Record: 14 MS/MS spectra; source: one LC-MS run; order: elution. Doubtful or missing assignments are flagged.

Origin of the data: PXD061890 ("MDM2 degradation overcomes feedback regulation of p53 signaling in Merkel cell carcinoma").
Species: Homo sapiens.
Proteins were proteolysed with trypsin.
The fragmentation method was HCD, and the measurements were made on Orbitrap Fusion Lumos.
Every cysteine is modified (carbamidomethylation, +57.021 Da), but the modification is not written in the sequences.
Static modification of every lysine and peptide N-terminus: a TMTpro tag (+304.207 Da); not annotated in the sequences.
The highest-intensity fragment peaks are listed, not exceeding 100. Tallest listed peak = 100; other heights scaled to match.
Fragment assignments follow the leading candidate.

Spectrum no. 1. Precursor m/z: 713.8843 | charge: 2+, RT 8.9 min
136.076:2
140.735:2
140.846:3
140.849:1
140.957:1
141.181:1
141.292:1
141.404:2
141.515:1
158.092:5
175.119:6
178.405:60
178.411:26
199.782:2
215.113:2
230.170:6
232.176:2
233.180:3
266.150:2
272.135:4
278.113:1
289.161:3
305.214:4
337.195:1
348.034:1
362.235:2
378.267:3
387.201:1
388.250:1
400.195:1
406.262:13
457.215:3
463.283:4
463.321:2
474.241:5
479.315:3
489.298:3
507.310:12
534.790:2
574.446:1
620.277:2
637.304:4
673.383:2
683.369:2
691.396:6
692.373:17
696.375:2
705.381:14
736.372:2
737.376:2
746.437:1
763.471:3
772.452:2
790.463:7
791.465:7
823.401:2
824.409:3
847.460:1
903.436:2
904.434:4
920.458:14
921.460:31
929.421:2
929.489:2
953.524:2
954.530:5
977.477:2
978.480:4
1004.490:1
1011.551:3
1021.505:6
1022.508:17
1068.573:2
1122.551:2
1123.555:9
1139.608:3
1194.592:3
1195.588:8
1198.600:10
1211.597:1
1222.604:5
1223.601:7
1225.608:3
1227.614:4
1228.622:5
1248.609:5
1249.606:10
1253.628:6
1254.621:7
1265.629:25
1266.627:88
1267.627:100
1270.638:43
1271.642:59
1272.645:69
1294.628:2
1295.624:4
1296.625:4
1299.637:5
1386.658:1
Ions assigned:
136.076	immonium Y
158.092	y1-NH3
175.119	y1
215.113	y2-NH3
272.135	y3-NH3
289.161	y3
305.214	cleaved tag
378.267	a1
400.195	y5-NH3
406.262	b1
457.215	y6-NH3
474.241	y6
479.315	a2
489.298	b2-H2O
507.310	b2
620.277	y7-NH3
637.304	y7
673.383	b4-H2O
691.396	b4
736.372	y8
772.452	b5-H2O
790.463	b5
823.401	y9
903.436	y10-NH3
920.458	y10
953.524	b6
1021.505	y11
Candidates, best first: {"TTPSVYGGAGGR": 0.99}
Mods: only the fixed ones
Elemental formula: C55[13C]7H100N16[15N]2O20
Precursor error: +0.3 ppm
Bonds covered: 8 of 11
Precursor neutral mass: 1425.754 Da

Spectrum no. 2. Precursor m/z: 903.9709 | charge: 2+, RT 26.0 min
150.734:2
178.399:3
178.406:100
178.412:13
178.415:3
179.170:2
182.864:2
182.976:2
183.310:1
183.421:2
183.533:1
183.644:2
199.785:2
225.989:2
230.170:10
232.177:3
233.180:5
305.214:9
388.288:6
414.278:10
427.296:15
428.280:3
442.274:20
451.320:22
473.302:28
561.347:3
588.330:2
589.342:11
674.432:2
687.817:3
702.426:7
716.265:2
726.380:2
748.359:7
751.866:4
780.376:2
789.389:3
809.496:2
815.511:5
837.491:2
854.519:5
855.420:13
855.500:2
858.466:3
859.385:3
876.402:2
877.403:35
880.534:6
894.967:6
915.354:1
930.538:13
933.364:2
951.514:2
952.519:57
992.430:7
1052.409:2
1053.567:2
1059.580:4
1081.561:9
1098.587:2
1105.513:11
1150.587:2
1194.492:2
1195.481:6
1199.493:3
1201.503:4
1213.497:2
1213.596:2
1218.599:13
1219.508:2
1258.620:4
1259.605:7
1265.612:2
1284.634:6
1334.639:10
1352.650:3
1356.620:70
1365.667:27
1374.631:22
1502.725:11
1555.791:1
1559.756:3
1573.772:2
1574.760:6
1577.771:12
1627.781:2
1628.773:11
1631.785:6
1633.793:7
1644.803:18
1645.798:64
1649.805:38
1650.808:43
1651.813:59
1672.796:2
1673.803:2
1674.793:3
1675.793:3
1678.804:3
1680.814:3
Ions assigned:
305.214	cleaved tag
414.278	a1
442.274	b1
451.320	y1
561.347	a2
588.330	y2
589.342	b2
674.432	a3
702.426	b3
748.359	y3
815.511	b4
859.385	y4-H2O
877.403	y4
894.967	parent-H2O++
930.538	b5
992.430	y5
1059.580	b6
1105.513	y6
1218.599	y7
1356.620	b8
1365.667	y8
Candidates, best first: {"HFILDECDK and a sodium ion in place of a proton (+21.982 Da), position not fixed by the fragments": 0.90}
Precursor neutral mass: 1805.927 Da

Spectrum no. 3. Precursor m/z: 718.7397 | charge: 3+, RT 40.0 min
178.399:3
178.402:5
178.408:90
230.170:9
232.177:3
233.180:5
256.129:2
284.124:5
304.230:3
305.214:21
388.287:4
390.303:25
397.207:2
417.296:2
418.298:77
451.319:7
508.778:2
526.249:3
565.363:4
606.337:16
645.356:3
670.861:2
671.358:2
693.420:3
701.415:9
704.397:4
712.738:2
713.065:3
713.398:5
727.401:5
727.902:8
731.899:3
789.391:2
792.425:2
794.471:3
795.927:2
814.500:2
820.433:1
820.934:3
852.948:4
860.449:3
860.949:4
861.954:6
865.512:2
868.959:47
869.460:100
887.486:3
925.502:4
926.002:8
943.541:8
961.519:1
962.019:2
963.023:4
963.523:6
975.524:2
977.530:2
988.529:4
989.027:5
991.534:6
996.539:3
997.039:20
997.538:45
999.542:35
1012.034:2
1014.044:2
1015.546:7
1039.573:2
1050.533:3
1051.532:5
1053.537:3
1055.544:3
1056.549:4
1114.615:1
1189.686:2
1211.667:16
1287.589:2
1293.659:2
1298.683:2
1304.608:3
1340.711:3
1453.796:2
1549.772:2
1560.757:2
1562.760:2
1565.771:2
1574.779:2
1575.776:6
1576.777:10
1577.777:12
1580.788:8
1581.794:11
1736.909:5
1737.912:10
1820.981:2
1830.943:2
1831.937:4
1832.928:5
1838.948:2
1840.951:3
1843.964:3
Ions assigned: -
Candidates, best first: unidentified
Precursor neutral mass: 2153.197 Da

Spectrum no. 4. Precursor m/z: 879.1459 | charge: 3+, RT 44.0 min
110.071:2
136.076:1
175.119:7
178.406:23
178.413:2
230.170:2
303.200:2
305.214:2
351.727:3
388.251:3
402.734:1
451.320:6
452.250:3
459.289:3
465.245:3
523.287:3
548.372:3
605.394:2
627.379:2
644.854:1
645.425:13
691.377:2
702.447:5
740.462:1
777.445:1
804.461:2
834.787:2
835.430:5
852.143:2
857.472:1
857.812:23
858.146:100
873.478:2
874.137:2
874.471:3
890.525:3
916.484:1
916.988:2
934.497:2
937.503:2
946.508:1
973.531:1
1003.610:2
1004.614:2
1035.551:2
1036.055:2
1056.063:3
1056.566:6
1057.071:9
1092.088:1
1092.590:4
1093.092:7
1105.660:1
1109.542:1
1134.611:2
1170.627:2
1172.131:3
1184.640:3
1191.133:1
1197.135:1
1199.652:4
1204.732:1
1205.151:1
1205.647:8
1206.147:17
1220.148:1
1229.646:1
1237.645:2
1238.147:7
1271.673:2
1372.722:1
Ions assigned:
136.076	immonium Y
175.119	y1
305.214	cleaved tag
452.250	b1
459.289	b2-CH4SO
523.287	b2
627.379	b4-CH4SO
644.854	y11++
691.377	b4
740.462	b5-CH4SO
804.461	b5
835.430	y7
857.812	parent-CH4SO+++
916.484	y17++
916.988	y17++ M+1
934.497	y8
1057.071	y20++
1092.590	y21++
1093.092	y21++ M+1
1184.640	y10-NH3
1229.646	b10-NH3
1271.673	y11-NH3
1372.722	y12-NH3
Candidates, best first: {"M(+15.99)APALSGANLTSPR(+14.02)VPLSAYER": 0.40}
Precursor neutral mass: 2634.416 Da

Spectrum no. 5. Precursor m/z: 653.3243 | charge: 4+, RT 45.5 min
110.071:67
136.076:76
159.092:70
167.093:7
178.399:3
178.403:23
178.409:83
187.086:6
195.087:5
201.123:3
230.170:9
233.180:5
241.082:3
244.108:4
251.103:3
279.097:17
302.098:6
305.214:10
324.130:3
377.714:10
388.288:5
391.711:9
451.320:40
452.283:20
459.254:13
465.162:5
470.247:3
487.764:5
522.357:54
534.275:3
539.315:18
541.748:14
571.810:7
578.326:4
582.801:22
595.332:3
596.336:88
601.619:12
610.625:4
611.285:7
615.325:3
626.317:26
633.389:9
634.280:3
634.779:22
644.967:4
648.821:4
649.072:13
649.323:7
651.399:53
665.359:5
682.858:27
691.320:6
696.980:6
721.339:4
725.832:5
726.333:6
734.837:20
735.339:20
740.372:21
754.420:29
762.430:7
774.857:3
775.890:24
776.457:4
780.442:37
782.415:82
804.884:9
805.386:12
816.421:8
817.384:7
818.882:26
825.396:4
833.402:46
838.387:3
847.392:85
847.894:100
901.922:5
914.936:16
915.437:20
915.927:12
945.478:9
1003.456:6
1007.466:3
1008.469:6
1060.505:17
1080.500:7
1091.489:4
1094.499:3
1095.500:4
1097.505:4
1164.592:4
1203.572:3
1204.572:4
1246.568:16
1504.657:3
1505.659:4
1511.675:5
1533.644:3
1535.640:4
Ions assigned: -
Candidates, best first: unassigned
Precursor neutral mass: 2609.268 Da

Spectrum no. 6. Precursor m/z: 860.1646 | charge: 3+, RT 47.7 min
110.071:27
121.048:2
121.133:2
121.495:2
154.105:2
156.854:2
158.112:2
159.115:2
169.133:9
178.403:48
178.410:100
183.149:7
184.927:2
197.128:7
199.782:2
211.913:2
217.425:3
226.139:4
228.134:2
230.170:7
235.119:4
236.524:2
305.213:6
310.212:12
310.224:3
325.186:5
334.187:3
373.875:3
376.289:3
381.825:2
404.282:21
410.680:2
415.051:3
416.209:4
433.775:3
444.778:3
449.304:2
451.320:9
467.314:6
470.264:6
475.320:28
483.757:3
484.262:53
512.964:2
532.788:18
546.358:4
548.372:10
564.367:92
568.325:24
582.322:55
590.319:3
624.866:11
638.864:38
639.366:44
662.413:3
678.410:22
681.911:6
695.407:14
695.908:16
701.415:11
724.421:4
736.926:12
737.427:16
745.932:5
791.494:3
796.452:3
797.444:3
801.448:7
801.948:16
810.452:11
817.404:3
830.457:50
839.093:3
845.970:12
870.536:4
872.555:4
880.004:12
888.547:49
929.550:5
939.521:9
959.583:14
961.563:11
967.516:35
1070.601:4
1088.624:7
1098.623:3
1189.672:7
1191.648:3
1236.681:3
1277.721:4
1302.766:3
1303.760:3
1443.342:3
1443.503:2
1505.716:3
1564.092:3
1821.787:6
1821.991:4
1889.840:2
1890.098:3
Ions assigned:
110.071	immonium H
169.133	int. PV-CO
197.128	int. PV
228.134	int. LN
235.119	int. HP
305.213	cleaved tag
310.212	int. PVL
325.186	int. PLN
334.187	int. HPV
376.289	a1
404.282	b1
444.778	y5++
451.320	y1
475.320	b2
484.262	b6++
532.788	b7++
546.358	y2-H2O
564.367	y2
582.322	b8++
638.864	b9++
639.366	b9++ M+1
678.410	y3
695.407	b10++
695.908	b10++ M+1
701.415	b4
736.926	b11-H2O++
737.427	b11-H2O++ M+1
745.932	b11++
791.494	y4
801.448	b12-H2O++
810.452	b12++
830.457	b5
845.970	b13++
888.547	y5
939.521	a6
959.583	y6
967.516	b6
1088.624	y7
1189.672	y8
1302.766	y9
1303.760	y9 M+1
Candidates, best first: {"VAPEEHPVLLTEAPLNP(+15.99)K": 0.75}
Precursor neutral mass: 2577.472 Da

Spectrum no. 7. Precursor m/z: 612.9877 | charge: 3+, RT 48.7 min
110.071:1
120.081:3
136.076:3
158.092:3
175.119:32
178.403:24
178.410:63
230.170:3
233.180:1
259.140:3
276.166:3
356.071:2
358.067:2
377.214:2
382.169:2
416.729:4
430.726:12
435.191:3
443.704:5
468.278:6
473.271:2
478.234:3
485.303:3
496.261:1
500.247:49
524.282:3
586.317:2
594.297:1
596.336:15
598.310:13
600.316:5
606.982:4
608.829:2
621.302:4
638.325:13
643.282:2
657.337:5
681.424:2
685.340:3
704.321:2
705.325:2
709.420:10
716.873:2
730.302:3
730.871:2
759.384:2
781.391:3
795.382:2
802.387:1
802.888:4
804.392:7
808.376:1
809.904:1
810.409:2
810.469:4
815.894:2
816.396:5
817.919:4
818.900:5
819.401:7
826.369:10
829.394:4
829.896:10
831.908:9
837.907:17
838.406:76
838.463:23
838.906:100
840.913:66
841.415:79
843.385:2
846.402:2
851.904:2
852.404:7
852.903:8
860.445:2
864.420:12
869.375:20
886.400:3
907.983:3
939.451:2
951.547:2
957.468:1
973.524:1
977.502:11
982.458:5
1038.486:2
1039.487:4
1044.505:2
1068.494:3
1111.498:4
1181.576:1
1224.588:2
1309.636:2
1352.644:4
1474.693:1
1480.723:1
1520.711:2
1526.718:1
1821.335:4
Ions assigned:
120.081	immonium F
136.076	immonium Y
158.092	y1-NH3
175.119	y1
259.140	y2-NH3
276.166	y2
377.214	y3
435.191	y7-NH3++
443.704	y7++
468.278	b1
500.247	y8++
524.282	y4
596.336	b2
606.982	parent-H2O+++
638.325	y5
681.424	a3
685.340	y11++
709.420	b3
810.469	a4
838.463	b4
869.375	y7-NH3
886.400	y7
951.547	b5
982.458	y8-NH3
1111.498	y9-NH3
1224.588	y10-NH3
1352.644	y11-NH3
Candidates, best first: {"YQLEIPENFTTR plus a sodium ion in place of a proton (+21.982 Da), site not determined": 0.90}
Precursor neutral mass: 1835.941 Da

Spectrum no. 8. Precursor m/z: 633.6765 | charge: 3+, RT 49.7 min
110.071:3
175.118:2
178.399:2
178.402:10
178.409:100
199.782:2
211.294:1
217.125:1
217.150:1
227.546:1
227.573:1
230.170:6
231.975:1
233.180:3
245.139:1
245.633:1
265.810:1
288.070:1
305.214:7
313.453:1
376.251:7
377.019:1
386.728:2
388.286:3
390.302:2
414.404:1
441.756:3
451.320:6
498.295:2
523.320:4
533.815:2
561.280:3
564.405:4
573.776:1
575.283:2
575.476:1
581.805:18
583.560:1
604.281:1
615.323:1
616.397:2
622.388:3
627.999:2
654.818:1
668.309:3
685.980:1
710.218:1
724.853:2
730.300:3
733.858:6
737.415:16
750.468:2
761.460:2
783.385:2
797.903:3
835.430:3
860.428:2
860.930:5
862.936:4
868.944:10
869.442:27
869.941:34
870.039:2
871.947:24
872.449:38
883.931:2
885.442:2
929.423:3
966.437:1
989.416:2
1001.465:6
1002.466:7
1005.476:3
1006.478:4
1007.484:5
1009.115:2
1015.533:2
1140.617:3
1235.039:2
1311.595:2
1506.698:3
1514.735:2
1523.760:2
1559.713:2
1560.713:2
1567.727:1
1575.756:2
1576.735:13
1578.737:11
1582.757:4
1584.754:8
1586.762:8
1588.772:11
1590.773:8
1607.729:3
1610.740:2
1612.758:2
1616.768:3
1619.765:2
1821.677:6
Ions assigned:
305.214	cleaved tag
376.251	b1
451.320	y1
523.320	b2
564.405	y2
581.805	y7++
622.388	b3
627.999	parent-NH3+++
737.415	b4
750.468	y4
1015.533	y6
1523.760	y10
Candidates, best first: {"AFVDFNEGEIK plus a sodium ion in place of a proton (+21.982 Da), site not determined": 0.40}
Precursor neutral mass: 1898.008 Da

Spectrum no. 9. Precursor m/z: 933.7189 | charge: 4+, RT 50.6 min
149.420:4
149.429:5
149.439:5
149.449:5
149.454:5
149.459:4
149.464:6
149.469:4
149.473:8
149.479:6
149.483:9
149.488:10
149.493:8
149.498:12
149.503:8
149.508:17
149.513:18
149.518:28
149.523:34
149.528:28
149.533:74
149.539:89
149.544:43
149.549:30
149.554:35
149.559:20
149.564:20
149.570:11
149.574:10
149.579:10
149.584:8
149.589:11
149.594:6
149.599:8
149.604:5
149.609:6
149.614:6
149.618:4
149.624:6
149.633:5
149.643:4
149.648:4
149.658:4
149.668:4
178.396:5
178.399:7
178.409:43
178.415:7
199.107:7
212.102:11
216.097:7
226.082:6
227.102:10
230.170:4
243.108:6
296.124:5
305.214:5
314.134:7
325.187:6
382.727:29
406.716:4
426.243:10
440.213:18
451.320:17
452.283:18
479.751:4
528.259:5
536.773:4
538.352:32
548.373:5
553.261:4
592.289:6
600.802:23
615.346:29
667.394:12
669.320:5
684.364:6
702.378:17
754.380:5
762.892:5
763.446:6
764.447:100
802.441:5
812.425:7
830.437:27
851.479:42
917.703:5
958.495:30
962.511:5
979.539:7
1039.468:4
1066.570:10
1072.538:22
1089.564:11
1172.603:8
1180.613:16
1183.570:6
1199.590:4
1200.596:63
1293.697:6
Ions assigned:
296.124	int. PES-H2O
305.214	cleaved tag
314.134	int. PES
325.187	int. PNL
382.727	y4++
426.243	y5++
440.213	int. PNLD
451.320	y1
452.283	b1
538.352	y2
615.346	b2
667.394	y3
669.320	int. PNLDTQ
684.364	b3-H2O
702.378	b3
764.447	y4
802.441	a4
812.425	b4-H2O
830.437	b4
851.479	y5
958.495	b5
962.511	y6-NH3
979.539	y6
1066.570	y7
1072.538	b6
1172.603	a7
1180.613	y8
1183.570	b7-NH3
1200.596	b7
1293.697	y9
Candidates, best first: {"FYSQQNQPNLDTQSGPESLLNSQSPESK": 0.99}
Mods: only the fixed ones
Elemental formula: C148[13C]14H253N39[15N]4O57
Precursor error: -2.9 ppm
Bonds covered: 16 of 27
Precursor neutral mass: 3730.846 Da

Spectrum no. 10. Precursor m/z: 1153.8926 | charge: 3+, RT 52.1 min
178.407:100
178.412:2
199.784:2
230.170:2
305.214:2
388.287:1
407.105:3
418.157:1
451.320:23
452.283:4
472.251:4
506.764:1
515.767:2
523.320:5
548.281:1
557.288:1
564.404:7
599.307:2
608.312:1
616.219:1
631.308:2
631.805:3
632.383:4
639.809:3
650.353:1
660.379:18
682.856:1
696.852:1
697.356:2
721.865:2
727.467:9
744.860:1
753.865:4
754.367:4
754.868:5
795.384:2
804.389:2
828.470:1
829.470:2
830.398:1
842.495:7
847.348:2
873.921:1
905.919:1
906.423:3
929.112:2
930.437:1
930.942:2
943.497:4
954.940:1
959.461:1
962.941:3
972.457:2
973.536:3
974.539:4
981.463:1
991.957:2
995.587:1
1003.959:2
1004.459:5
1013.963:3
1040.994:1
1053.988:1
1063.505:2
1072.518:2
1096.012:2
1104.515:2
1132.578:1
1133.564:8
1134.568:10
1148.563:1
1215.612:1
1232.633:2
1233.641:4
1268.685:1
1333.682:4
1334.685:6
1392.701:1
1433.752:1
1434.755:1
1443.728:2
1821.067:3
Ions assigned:
305.214	cleaved tag
407.105	int. CMD
451.320	y1
452.283	b1
472.251	b6++
506.764	b7-H2O++
515.767	b7++
523.320	b2
557.288	b8-H2O++
564.404	y2
608.312	y7-NH3++
632.383	a3
639.809	b9++
660.379	b3
727.467	y3
744.860	b11-H2O++
753.865	b11++
754.367	b11++ M+1
754.868	b11++ M+2
795.384	b12-H2O++
804.389	b12++
828.470	b5
829.470	b5 M+1
842.495	y4
873.921	y12-NH3++
943.497	b6
973.536	y5
974.539	y5 M+1
1004.459	b16-H2O++
1053.988	b17-H2O++
1104.515	b18-H2O++
1133.564	y6
1134.568	y6 M+1
1215.612	y7-NH3
1232.633	y7
1233.641	y7 M+1
1333.682	y8
1334.685	y8 M+1
Candidates, best first: {"FAHPADSTM(+15.99)IDTSDN(+0.98)TVTVCMDYIK selected as M+2": 0.65, "FAHPADSTM(+15.99)IDTSDNTVTVCMDYIK selected as M+3": 0.25}
Precursor neutral mass: 3458.656 Da (M+2 peak)

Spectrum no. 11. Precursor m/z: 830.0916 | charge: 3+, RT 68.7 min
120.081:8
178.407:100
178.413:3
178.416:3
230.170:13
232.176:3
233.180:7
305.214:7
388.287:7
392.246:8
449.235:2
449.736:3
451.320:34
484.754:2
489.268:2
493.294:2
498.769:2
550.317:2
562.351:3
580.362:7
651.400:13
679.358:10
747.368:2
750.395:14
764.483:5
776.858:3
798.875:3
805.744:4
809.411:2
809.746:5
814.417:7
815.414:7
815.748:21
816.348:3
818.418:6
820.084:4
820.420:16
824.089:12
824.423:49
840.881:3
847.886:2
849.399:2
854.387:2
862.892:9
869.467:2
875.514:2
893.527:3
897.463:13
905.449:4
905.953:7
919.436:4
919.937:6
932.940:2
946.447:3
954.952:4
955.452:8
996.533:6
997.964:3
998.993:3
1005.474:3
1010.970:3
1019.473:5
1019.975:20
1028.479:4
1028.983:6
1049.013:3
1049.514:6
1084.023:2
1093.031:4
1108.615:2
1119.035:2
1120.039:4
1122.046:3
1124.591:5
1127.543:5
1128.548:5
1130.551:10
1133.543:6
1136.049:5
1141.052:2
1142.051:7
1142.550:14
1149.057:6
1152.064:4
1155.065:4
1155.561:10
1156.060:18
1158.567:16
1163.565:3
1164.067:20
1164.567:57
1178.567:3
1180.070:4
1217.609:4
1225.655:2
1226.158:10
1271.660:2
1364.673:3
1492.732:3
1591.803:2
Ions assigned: -
Candidates, best first: no reliable match
Precursor neutral mass: 2487.253 Da

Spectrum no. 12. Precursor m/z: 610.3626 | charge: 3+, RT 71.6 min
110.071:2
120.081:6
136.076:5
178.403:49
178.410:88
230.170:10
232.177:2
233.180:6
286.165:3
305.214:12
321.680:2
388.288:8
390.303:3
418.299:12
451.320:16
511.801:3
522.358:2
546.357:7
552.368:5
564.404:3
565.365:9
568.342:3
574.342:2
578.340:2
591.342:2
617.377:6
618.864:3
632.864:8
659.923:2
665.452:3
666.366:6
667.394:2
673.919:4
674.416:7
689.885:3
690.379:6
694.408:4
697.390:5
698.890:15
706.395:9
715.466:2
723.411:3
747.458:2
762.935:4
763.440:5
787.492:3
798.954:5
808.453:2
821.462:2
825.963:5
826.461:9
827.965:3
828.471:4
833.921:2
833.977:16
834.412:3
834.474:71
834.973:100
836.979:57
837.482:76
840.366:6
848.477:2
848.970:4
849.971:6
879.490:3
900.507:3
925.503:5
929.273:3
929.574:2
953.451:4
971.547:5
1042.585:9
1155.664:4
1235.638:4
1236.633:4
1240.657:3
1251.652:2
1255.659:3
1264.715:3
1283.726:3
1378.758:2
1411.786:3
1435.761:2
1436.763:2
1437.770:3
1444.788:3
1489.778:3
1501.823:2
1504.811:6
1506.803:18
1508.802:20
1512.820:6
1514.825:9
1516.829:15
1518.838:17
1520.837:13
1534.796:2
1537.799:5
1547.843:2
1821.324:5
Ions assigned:
305.214	cleaved tag
390.303	a1
418.299	b1
451.320	y1
546.357	b2
565.365	y2
578.340	y8++
674.416	b3
697.390	y10-H2O++
706.395	y10++
787.492	b4
900.507	y5
929.574	b6
971.547	y6
1042.585	y7
1155.664	y8
1264.715	b9
1283.726	y9
1378.758	b10
1411.786	y10
Candidates, best first: {"LQQIAAALENK and a sodium ion in place of a proton (+21.982 Da), position not fixed by the fragments": 0.40}
Precursor neutral mass: 1828.066 Da

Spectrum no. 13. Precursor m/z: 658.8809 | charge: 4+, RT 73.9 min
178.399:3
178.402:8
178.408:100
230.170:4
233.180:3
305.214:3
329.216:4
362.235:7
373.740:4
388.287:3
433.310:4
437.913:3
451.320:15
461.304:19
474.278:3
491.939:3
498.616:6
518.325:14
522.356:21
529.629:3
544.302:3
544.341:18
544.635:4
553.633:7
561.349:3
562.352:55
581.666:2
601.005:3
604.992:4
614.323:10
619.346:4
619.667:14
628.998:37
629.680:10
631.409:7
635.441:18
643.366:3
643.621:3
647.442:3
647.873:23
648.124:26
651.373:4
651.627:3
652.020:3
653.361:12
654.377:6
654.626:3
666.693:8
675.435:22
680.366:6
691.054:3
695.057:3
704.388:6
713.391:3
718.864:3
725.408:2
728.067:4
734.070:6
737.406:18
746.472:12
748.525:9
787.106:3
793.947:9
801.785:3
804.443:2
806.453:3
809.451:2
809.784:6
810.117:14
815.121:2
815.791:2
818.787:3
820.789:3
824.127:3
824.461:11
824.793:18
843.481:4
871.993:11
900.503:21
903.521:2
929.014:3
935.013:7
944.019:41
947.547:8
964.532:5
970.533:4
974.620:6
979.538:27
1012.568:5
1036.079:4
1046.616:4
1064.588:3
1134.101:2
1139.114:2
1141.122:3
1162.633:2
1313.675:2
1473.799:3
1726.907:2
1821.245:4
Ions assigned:
305.214	cleaved tag
362.235	b1
433.310	a2
451.320	y1
461.304	b2
491.939	y10+++
522.356	y2
529.629	y11+++
544.341	b3-H2O
562.352	b3
581.666	y13+++
629.680	y15+++
635.441	y3
647.442	a4
653.361	y16+++
654.377	parent-H2O++++
654.626	parent-NH3++++
675.435	b4
680.366	y9-NH3++
691.054	y17+++
737.406	y10++
746.472	b5
748.525	y4
793.947	y11++
843.481	y12++
871.993	y13++
900.503	y14++
935.013	y15-H2O++
944.019	y15++
947.547	b8
970.533	y16-H2O++
979.538	y16++
1012.568	y6
1036.079	y17++
1046.616	b9
1473.799	y10
Candidates, best first: {"GVTIASGGVLPNIHPELLAK and a calcium ion in place of two protons (+37.947 Da), position not fixed by the fragments": 0.90}
Precursor neutral mass: 2631.494 Da

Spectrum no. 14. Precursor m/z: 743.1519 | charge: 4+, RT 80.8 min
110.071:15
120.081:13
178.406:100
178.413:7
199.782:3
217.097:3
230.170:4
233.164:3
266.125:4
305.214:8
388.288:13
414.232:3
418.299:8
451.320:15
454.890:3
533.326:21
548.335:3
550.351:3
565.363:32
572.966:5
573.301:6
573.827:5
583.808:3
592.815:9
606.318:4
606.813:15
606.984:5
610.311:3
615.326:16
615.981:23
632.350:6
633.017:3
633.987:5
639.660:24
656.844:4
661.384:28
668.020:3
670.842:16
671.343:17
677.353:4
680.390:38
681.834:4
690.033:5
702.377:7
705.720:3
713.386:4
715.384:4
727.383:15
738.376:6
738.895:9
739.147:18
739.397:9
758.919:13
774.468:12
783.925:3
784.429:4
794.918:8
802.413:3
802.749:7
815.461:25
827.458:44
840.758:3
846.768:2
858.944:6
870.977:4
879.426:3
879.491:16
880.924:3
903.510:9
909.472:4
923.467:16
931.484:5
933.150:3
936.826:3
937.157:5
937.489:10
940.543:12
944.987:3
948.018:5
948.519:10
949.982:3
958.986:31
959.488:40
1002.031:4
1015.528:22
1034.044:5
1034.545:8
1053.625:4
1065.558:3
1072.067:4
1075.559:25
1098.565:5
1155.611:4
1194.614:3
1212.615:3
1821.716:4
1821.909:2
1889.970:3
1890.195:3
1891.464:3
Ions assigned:
110.071	immonium H
120.081	immonium F
266.125	int. HQ
305.214	cleaved tag
414.232	y4++
418.299	b1
451.320	y1
533.326	b2
548.335	y2-NH3
565.363	y2
606.813	b8++
632.350	y13+++
661.384	b3
670.842	b9++
671.343	b9++ M+1
680.390	y3
702.377	y9++
727.383	b10++
738.895	parent-NH3++++
739.147	parent-NH3++++ M+1
739.397	parent-NH3++++ M+2
758.919	y10++
774.468	b4
783.925	b11++
784.429	b11++ M+1
815.461	y11++
827.458	y4
870.977	y12-NH3++
879.491	y12++
903.510	b5
923.467	b13++
940.543	y5
948.018	y13++
948.519	y13++ M+1
949.982	b14-H2O++
958.986	b14++
959.488	b14++ M+1
1015.528	b15++
1034.044	y15++
1034.545	y15++ M+1
1053.625	y6
1072.067	b16++
1075.559	b7
1098.565	y16++
1194.614	b8-H2O
1212.615	b8
Candidates, best first: {"IDQLEGDHQLIQEALIFDNK plus a sodium ion in place of a proton (+21.982 Da), site not determined": 0.90}
Precursor neutral mass: 2968.578 Da